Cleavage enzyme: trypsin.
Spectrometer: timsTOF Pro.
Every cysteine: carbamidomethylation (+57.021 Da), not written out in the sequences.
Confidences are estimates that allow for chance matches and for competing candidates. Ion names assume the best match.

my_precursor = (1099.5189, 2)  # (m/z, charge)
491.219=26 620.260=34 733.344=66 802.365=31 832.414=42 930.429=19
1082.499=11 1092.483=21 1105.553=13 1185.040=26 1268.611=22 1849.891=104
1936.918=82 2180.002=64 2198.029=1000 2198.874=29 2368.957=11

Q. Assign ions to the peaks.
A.
  491.219 y4
  620.260 y5
  733.344 y6
  802.365 b7
  832.414 y7
  930.429 b8
  1105.553 y10
  1268.611 y11
  1849.891 y16
  1936.918 y17
  2198.029 parent

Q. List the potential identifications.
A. NFSPLDQQYSSVVLEDSNR
Reliability: almost certain

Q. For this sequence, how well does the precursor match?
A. Expected m/z 1099.5216; deviation -2.5 ppm.

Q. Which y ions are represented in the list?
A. y4, y5, y6, y7, y10, y11, y16 and y17.

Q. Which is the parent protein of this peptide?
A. Alpha-2-macroglobulin-like (LOC109049480, A0A9Q9X528, Cyprinus carpio), residues 152 to 170; number of other genes with the same peptide: 1.